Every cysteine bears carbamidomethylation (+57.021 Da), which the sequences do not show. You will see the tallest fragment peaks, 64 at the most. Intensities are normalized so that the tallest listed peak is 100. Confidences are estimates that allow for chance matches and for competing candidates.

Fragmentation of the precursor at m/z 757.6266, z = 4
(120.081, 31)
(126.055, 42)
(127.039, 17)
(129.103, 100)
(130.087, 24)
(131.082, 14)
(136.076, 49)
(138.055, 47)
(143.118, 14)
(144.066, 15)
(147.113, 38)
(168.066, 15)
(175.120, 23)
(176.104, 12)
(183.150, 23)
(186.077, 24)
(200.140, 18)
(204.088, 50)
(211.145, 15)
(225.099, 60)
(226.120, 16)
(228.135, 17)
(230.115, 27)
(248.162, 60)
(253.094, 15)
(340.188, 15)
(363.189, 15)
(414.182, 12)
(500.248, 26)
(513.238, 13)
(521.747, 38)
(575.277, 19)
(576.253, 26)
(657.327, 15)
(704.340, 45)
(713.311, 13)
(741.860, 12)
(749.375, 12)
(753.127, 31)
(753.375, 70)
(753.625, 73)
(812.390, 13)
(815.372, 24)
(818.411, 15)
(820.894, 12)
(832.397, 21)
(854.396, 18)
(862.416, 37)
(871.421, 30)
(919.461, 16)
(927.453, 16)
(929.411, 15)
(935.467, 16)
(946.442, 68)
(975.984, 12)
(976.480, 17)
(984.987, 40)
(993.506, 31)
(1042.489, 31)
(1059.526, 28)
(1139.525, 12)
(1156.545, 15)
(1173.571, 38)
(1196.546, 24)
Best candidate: HSHVDHNSKPLETTGTLNLNQGFHDTK
Probability correct: 99%
Calculated mass: 3026.4595 Da; Precursor mass error: +5.9 ppm; Bond coverage: 17 of 26; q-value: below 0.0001; Source protein: Wing disc-specific protein (CB10, Q8WPH2); Taxon: Bombyx mori; Observed mass: 3026.477 Da
Fragment matches: {"120.081": "imm F", "129.103": "y1-H2O", "130.087": "y1-NH3", "147.113": "y1", "183.150": "internal-PL-CO", "200.140": "internal-LN-CO", "211.145": "internal-PL", "225.099": "b2", "228.135": "internal-LN", "248.162": "y2", "253.094": "internal-DH", "340.188": "internal-PLE", "363.189": "y3", "414.182": "b7++", "500.248": "y4", "513.238": "b9-NH3++", "521.747": "b9++", "576.253": "b5", "704.340": "y6", "713.311": "b6", "741.860": "b13++", "753.127": "parent-H2O++++", "753.375": "parent-NH3++++", "753.625": "parent-NH3++++ 13C", "812.390": "b15-NH3++", "815.372": "y7-NH3", "820.894": "b15++", "832.397": "y7", "862.416": "b16-H2O++", "871.421": "b16++", "927.453": "b25+++", "929.411": "y8-NH3", "946.442": "y8", "975.984": "b18-H2O++", "976.480": "b18-H2O++ 13C", "984.987": "b18++", "993.506": "y18++", "1042.489": "b9", "1059.526": "y9", "1156.545": "y10-NH3", "1173.571": "y10"}

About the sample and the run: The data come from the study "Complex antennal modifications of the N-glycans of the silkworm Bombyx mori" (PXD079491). Biological source: Bombyx mori. The sample: extract: HILIC glycopeptide enrichment, trypsin in-solution digest. Peptides were generated by digestion with trypsin. Recorded with HCD fragmentation (instrument: Q Exactive HF).